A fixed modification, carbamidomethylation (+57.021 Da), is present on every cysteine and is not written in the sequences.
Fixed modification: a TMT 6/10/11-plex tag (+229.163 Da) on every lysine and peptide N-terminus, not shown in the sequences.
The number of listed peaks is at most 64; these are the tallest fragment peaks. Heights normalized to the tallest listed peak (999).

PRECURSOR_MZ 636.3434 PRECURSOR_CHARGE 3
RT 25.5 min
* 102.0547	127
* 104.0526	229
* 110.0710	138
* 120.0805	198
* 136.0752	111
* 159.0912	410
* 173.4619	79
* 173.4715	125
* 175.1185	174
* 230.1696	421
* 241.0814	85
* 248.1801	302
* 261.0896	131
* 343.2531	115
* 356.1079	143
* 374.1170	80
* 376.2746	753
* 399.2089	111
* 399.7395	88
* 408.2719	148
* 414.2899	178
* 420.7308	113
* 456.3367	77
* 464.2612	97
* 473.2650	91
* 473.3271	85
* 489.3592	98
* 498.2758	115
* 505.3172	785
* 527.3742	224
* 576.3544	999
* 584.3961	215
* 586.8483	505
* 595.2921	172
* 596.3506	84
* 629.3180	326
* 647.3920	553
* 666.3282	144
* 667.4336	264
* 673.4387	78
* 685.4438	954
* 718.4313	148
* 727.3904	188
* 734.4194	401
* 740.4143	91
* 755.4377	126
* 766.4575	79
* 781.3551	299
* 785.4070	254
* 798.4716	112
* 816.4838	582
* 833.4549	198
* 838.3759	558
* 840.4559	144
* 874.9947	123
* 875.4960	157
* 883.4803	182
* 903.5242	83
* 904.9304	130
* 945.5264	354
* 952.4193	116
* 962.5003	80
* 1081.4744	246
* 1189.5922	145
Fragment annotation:
376.2746 y1 +K
505.3172 y2 +E
576.3544 y3 +A
647.3920 y4 +A
718.4313 y5 +A
833.4549 y6 +D
962.5003 y7 +E
343.2531 b1 +I
414.2899 b2 +A
527.3742 b3 +L
584.3961 b4 +G
685.4438 b5 +T
816.4838 b6 +M
945.5264 b7 +E
1189.5922 b9 +ED
667.4336 b5-H2O
798.4716 b6-H2O
261.0896 int ME
356.1079 int EED-H2O
374.1170 int EED
102.0547 imm. E
104.0526 imm. M
230.1696 whole tag
Candidate: IALGTMEEDAAAEK
Match probability: 99%
Molecular formula: C76[13C]8H141N17[15N]2O28S
Share of listed intensity explained: 52%
Backbone bonds with an ion: 13 of 13
Protein match: Mtf2-like C-terminal domain-containing protein (CTHT_0049280, G0SB87)
Location: 214-227
Taxon: Chaetomium thermophilum
Order taken from the database: none

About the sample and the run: Sample: Thermochaetoides thermophila. Sample details: strain: CGMCC 3.17990; material: mycelium; medium: CCM medium; time: 3 days growth; temperature: 30, 50 and 55 °C mixed in one TMT set; fraction: 5. The proteins were cleaved with trypsin. Precursors were fragmented using HCD; instrument: Q Exactive Plus.